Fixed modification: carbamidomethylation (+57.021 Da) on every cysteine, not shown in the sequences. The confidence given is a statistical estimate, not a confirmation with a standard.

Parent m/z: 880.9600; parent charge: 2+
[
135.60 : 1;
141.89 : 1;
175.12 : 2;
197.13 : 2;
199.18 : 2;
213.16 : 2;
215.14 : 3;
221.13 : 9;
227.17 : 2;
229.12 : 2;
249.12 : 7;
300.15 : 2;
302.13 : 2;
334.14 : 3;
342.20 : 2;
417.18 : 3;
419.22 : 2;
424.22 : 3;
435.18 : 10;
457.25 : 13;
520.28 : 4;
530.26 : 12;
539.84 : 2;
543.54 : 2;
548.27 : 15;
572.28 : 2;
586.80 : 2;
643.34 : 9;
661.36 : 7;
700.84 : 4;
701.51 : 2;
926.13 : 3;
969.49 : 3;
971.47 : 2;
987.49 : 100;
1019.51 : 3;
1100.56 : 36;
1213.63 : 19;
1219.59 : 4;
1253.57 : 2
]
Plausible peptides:
* TFADLIIPSTNENLGR, probable
PTMs: none
Chemical formula: C77H125N21O26
Precursor mass error: -2.8 ppm
Matched intensity: 61%
Bond coverage: 6 of 15
Protein match: Putative uridine kinase DAS2 (DAS2, Q12084)
Residues: 167-182
Protein's organism: Saccharomyces cerevisiae
What each peak is:
- y1, 175.12
- y9, 987.49
- b2, 249.12
- b4, 435.18
- b5, 548.27
- b6, 661.36
- b4-H2O, 417.18
- b5-H2O, 530.26
- b6-H2O, 643.34
- a2, 221.13
- a5, 520.28
- internal ADL, 300.15
- internal FAD, 334.14
- internal DLI, 342.20

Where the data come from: The sample was obtained from Saccharomyces cerevisiae. The sample: strain: S288c (ATCC 204508); material: tryptic digest of whole cells with spiked-in protein digests; spike-in mixture: sample 1. The enzyme used for digestion was trypsin. Spectra from Q Exactive, fragmentation method HCD.